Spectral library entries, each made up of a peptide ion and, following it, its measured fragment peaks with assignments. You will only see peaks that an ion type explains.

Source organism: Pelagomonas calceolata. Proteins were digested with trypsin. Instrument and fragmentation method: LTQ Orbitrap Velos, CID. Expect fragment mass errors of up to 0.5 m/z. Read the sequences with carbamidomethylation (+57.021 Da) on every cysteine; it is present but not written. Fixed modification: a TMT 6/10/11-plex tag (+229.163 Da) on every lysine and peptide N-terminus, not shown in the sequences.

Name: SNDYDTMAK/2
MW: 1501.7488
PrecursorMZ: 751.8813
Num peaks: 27
317.25 70 b1
376.20 244 y1
377.22 55 y1 isotope
431.35 83 b2
447.26 180 y2
448.39 45 y2 isotope
546.23 972 b3
547.21 248 b3 isotope
578.18 98 y3
679.36 999 y4
680.36 258 y4 isotope
709.25 87 b4
710.22 48 b4 isotope
794.42 136 y5
795.43 47 y5 isotope
807.29 69 b5-NH3
824.33 776 b5
825.33 272 b5 isotope
925.39 71 b6
957.47 649 y6
958.46 260 y6 isotope
1056.60 87 b7
1057.62 53 b7 isotope
1072.51 39 y7
1127.50 98 b8
1128.52 68 b8 isotope
1186.52 60 y8
Est. probability: 0.99

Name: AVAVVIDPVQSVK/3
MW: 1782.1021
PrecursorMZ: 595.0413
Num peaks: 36
346.00 110 y4²⁺
376.22 999 y1
377.17 154 y1 isotope
391.93 67 b6²⁺
440.19 81 b7-H2O²⁺
443.86 789 y6²⁺
449.22 47 b7²⁺
471.32 71 b3
475.33 402 y2
476.31 42 y2 isotope
497.94 485 b8²⁺
501.40 266 y7²⁺
547.33 175 b9²⁺
557.66 97 y8²⁺
562.37 479 y3
563.36 111 y3 isotope
570.33 130 b4
611.35 79 b10²⁺
646.16 394 b11-H2O²⁺
655.07 707 b11²⁺
669.41 319 b5
670.34 61 b5 isotope
672.44 93 y4-H2O
690.37 298 y4
691.40 73 y4 isotope
695.60 952 b12-H2O²⁺
704.58 374 b12²⁺
782.54 295 b6
783.53 117 b6 isotope
886.58 107 y6
887.60 47 y6 isotope
897.55 678 b7
898.52 244 b7 isotope
1001.53 53 y7
1093.67 121 b9
1094.84 62 b9 isotope
Est. probability: 0.99

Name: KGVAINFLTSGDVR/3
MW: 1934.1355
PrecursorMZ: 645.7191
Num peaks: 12
274.13 259 y2
372.43 56 b3²⁺
407.98 81 b4²⁺
464.25 50 b5²⁺
521.54 181 b6²⁺
595.15 165 b7²⁺
651.64 78 b8²⁺
701.96 68 b9²⁺
747.56 31 y7
748.54 14 y7 isotope
814.52 20 b4
831.93 999 b12²⁺
Est. probability: 0.99